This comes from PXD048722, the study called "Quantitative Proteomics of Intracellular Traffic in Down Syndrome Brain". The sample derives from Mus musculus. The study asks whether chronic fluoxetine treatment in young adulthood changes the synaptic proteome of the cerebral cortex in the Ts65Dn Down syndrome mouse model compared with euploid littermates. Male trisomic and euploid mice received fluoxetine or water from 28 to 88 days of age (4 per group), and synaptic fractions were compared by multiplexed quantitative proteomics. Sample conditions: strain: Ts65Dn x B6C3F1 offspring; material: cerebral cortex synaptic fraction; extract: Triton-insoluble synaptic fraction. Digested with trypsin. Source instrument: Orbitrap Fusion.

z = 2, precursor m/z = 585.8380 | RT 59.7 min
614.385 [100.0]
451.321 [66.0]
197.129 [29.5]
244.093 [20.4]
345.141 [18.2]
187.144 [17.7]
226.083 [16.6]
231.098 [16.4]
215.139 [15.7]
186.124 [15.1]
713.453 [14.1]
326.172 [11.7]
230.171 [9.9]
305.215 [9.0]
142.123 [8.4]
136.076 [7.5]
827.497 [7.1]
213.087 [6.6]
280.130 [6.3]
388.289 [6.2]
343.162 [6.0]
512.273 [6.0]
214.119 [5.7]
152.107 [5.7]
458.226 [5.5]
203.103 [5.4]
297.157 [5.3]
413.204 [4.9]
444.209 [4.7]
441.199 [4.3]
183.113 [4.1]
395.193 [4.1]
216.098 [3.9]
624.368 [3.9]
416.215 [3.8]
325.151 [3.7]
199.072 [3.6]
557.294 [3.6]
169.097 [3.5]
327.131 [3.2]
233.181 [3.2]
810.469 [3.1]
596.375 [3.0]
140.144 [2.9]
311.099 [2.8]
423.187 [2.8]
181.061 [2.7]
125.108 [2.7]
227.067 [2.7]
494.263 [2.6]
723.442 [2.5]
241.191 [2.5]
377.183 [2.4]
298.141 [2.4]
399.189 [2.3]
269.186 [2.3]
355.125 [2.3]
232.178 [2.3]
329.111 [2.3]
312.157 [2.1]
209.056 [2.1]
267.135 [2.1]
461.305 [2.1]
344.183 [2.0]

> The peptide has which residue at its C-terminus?
Lysine (K).

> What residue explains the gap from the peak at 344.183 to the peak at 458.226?
The gap equals 114.043 and corresponds to asparagine (N), which has a residue mass of 114.043.

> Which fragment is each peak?
451.321 y1 +K(+304.21)
614.385 y2 +Y
713.453 y3 +V
827.497 y4 +N
215.139 b2 +LT
344.183 b3 +E
458.226 b4 +N
557.294 b5 +V
596.375 y2-H2O
810.469 y4-NH3
197.129 b2-H2O
326.172 b3-H2O
441.199 b4-NH3
187.144 a2
186.124 int. NV-CO
203.103 int. TE-CO
213.087 int. TE-H2O
214.119 int. NV
216.098 int. EN-CO
226.083 int. EN-H2O
231.098 int. TE
244.093 int. EN
325.151 int. ENV-H2O
327.131 int. TEN-H2O
343.162 int. ENV
345.141 int. TEN
377.183 int. NVY
444.209 int. TENV
136.076 imm. Y
305.215 tag ion

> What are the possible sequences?
LTENVYK(+304.21)
How sure: firm